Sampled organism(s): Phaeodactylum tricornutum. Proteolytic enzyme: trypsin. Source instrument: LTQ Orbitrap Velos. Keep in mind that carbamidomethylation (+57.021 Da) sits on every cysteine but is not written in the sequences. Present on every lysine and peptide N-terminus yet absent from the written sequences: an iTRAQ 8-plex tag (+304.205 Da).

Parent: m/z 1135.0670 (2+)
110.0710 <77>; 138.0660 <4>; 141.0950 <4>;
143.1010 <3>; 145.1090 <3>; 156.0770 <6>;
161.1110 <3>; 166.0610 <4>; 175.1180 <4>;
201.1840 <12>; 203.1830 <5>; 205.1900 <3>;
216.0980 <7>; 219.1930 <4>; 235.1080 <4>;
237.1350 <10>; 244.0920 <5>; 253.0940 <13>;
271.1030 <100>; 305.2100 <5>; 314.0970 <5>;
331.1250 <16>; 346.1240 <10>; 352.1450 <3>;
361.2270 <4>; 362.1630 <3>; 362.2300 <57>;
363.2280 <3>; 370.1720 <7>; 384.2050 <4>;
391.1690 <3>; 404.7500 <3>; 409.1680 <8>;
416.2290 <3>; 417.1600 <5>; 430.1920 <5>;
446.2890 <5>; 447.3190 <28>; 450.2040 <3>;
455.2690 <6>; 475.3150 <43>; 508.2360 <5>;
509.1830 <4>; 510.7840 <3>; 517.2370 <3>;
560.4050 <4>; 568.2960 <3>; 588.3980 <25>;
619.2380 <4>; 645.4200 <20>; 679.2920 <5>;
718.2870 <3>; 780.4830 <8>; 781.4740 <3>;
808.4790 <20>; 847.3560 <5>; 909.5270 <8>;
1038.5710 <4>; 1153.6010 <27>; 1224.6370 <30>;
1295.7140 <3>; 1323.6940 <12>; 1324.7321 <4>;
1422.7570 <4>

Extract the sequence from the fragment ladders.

Charge 2+ and m/z 1135.0670 put the neutral mass of the precursor at 2268.119 Da.

Starting from water plus a proton (19.018), the y series reads from the C-terminus:
y2 271.1030: +252.0852 = tentatively D + H, order unknown
y3 370.1720: +99.0690 = V
y4 517.2370: +147.0650 = F
y 847.3560: +330.1190 = an unassigned stretch
Step from the final y ion to the whole peptide (MH+): 1421.77 = an unassigned stretch

b series | from N-terminus | start H+ (1.007):
b1 362.2300: +361.2227 = G with the terminal +304.21
b2 475.3150: +113.0850 = L/I
b3 588.3980: +113.0830 = L/I
b4 645.4200: +57.0220 = G
b5 808.4790: +163.0590 = Y
b6 909.5270: +101.0480 = T
b7 1038.5710: +129.0440 = E
b8 1153.6010: +115.0300 = D
b9 1224.6370: +71.0360 = A
b10 1323.6940: +99.0570 = V
b11 1422.7570: +99.0630 = V

These singly charged ions give only part of the sequence: GLLGYTEDAVV(330.1190 Da)FV(252.0852 Da). I and L are not distinguished.

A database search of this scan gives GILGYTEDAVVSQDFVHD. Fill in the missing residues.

330.1190 Da is SQD, whose residues add up to 330.118.
252.0852 Da is HD, whose residues add up to 252.086.
Calculated mass 2268.122 Da; observed 2268.119 Da.

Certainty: 99%
Assignments: 110.0710 is immonium H, 216.0980 is internal SQ, 237.1350 is internal VH, 244.0920 is internal QD, 253.0940 is y2-H2O, 271.1030 is y2, 305.2100 is cleaved tag, 331.1250 is internal SQD, 346.1240 is internal TED, 362.2300 is b1, 370.1720 is y3, 417.1600 is internal TEDA, 430.1920 is internal VSQD, 447.3190 is a2, 475.3150 is b2, 509.1830 is internal YTED, 517.2370 is y4, 560.4050 is a3, 588.3980 is b3, 645.4200 is b4, 780.4830 is a5, 808.4790 is b5, 847.3560 is y7, 909.5270 is b6, 1038.5710 is b7, 1153.6010 is b8, 1224.6370 is b9, 1295.7140 is a10, 1323.6940 is b10, 1422.7570 is b11